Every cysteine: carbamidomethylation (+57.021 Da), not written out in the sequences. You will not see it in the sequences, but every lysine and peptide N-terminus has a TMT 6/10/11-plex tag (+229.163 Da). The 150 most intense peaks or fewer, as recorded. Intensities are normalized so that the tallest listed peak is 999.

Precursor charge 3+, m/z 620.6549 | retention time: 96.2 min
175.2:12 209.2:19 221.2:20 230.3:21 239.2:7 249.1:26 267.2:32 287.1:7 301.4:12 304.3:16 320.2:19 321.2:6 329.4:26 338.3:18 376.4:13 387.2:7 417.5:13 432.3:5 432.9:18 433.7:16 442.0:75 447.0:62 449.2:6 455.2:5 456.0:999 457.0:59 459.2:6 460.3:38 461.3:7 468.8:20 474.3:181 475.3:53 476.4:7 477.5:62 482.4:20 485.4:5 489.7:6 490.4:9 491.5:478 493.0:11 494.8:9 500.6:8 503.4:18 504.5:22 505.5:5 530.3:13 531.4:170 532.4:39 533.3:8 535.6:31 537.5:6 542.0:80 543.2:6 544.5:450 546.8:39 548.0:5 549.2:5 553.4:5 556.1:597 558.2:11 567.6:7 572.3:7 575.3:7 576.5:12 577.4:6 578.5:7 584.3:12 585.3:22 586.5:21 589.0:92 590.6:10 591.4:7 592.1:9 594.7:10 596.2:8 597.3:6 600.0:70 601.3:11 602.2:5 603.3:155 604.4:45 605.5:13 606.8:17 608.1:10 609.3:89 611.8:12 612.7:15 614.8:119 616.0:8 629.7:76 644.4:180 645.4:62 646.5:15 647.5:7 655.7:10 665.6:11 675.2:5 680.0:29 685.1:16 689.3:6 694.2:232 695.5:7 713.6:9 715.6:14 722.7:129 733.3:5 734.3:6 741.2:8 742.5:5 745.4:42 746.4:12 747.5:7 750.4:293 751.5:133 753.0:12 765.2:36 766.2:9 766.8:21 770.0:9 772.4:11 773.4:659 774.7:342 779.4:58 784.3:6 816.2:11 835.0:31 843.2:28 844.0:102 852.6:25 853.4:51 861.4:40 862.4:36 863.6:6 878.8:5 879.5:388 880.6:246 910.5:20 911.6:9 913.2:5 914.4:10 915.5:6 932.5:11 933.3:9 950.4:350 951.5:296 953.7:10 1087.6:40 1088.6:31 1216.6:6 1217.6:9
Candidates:
- VMAIEHAEFEGIER (confidence 99%)
Chemical formula: C79[13C]4H131N20[15N]O25S | Calculated monoisotopic mass: 1858.9450 Da | Explained intensity: 69% | Cleavages seen: 11 of 13 | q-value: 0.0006 | From protein: CCT-beta (PAPYR_4665, A0ABQ8UPV6) | Protein's organism: Paratrimastix pyriformis | Observed mass: 1858.943 Da
Marked peaks: 474.3 = y4, 603.3 = y5, 750.4 = y6, 879.5 = y7, 950.4 = y8, 1087.6 = y9, 544.5 = y9^2, 329.4 = b1, 460.3 = b2, 531.4 = b3, 644.4 = b4, 773.4 = b5, 910.5 = b6, 456.0 = b6^2, 491.5 = b7^2, 556.1 = b8^2, 694.2 = b10^2, 722.7 = b11^2, 585.3 = y5-18, 546.8 = b8-18^2, 614.8 = precursor-18^3, 461.3 = b2 iso1, 475.3 = y4 iso1, 532.4 = b3 iso1, 604.4 = y5 iso1, 645.4 = b4 iso1, 751.5 = y6 iso1, 880.6 = y7 iso1, 911.6 = b6 iso1, 1088.6 = y9 iso1

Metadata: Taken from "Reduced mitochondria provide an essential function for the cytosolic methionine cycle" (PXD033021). The sample under study is from Paratrimastix pyriformis. Recorded for this sample: material: cells; tmt channels: differential centrifugation subcellular fractions (LOPIT). Enzymatic digestion was performed using trypsin. Instrument: Orbitrap Fusion; fragmentation: CID. Expect fragment mass errors of up to 0.5 m/z.